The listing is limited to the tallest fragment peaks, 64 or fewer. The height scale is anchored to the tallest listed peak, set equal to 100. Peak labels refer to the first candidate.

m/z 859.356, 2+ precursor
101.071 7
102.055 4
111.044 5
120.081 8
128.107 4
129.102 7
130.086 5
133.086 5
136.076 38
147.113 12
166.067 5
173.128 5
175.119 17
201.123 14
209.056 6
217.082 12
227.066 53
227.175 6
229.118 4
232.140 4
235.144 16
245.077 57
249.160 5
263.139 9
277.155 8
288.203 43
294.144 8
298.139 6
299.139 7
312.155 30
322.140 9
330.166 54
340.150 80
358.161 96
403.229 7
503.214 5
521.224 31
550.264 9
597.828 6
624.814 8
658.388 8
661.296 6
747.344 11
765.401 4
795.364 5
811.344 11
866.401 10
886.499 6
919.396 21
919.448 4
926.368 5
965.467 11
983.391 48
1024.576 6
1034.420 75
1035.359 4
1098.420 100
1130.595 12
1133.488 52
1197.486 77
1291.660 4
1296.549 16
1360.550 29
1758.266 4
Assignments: 1098.420 y9 | 358.161 b3 | 340.150 b3-H2O | 1197.486 y10 | 1034.420 y9-CH4SO | 245.077 b2 | 330.166 a3 | 227.066 b2-H2O | 1133.488 y10-CH4SO | 983.391 y8 | 288.203 y2 | 136.076 Imm-Y | 521.224 b4 | 1360.550 y11 | 919.396 y8-CH4SO | 175.119 y1 | 235.144 YV-CO internal | 1296.549 y11-CH4SO | 201.123 SL internal | 217.082 a2 | 747.344 y6-CH4SO | 811.344 y6 | 263.139 YV internal | 550.264 y4 | 277.155 LY internal | 403.229 y3 | 503.214 b4-H2O | 173.128 SL-CO internal | 249.160 LY-CO internal | 926.368 y7 | 229.118 DI internal
Possible peptides:
* [+42.0106]-DSLYVDGDC[+57.0215]TM[+15.9949]DIR (80%)
Observed mass: 1716.697 Da

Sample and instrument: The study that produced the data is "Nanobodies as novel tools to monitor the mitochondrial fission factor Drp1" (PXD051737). Species: Homo sapiens. Sample details: strain: U2OS; material: cell lysate pull-down (bound fraction); extract: nanotrap immunoprecipitation. Proteolysis: trypsin. Instrument | Q Exactive HF. Fragment m/z values are singly charged equivalents where a charge could be assigned, and as recorded otherwise.